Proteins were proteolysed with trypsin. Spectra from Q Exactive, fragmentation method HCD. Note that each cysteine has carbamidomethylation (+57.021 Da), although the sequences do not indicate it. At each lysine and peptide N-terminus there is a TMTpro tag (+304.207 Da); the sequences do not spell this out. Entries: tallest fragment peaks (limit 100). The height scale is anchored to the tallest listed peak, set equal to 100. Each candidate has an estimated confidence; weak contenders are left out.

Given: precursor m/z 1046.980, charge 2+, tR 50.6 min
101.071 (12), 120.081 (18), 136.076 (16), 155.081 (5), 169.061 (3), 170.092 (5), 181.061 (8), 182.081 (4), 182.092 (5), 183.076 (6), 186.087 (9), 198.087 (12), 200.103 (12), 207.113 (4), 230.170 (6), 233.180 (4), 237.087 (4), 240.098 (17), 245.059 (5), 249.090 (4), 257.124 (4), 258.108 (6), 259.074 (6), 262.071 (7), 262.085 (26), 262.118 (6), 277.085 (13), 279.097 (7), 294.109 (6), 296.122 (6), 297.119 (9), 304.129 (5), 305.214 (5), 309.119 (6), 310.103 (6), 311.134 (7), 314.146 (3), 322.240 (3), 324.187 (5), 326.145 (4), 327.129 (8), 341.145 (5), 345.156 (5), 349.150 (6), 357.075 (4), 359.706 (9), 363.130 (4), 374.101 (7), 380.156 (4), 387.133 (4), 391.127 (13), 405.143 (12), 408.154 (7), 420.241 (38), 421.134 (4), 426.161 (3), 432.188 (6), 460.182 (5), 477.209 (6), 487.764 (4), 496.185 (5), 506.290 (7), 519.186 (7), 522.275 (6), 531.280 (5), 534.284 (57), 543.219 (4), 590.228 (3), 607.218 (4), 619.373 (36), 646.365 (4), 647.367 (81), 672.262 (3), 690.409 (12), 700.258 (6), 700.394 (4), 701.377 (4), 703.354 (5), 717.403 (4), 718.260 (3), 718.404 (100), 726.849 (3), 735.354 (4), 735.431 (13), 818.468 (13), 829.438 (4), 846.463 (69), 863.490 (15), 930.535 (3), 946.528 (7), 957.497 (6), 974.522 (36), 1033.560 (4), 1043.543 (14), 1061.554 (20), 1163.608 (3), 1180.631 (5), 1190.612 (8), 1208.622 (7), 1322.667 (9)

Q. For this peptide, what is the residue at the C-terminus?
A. Tyrosine, written Y.

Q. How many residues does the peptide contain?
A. The peptide is 15 residues long.

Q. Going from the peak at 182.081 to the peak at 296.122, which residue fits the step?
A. Between the peaks lies a gap of 114.041, matching asparagine (N), for which the residue mass is 114.043.

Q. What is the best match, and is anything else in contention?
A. DNLAQQSFNM[+15.9949]EQANY
ID confidence: 99%
Runners-up: none found

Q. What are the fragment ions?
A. 101.071 -> imm. Q | 120.081 -> imm. F | 136.076 -> imm. Y | 182.081 -> y1 | 186.087 -> int. AN | 200.103 -> int. AQ | 240.098 -> int. EQ-H2O | 249.090 -> int. M[+15.9949]E-CO | 257.124 -> int. QQ | 258.108 -> int. EQ | 259.074 -> int. M[+15.9949]E-H2O | 262.085 -> int. NM[+15.9949] | 262.118 -> int. FN | 277.085 -> int. M[+15.9949]E | 279.097 -> y2-NH3 | 296.122 -> y2 | 305.214 -> tag ion | 314.146 -> int. QAN | 349.150 -> y3-H2O | 387.133 -> int. M[+15.9949]EQ-H2O | 391.127 -> int. NM[+15.9949]E | 405.143 -> int. M[+15.9949]EQ | 420.241 -> b1 | 477.209 -> y4-H2O | 496.185 -> int. SFNM[+15.9949] | 506.290 -> a2 | 519.186 -> int. NM[+15.9949]EQ | 534.284 -> b2 | 619.373 -> a3 | 647.367 -> b3 | 690.409 -> a4 | 700.394 -> b4-H2O | 701.377 -> b4-NH3 | 718.404 -> b4 | 818.468 -> a5 | 829.438 -> b5-NH3 | 846.463 -> b5 | 946.528 -> a6 | 957.497 -> b6-NH3 | 974.522 -> b6 | 1033.560 -> a7 | 1043.543 -> b7-H2O | 1061.554 -> b7 | 1180.631 -> a8 | 1190.612 -> b8-H2O | 1208.622 -> b8 | 1322.667 -> b9

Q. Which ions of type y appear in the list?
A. y1 and y2.

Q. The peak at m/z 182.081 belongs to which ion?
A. The ion y1 gives the peak at m/z 182.081; it corresponds to the last residue (Y), charge 1+.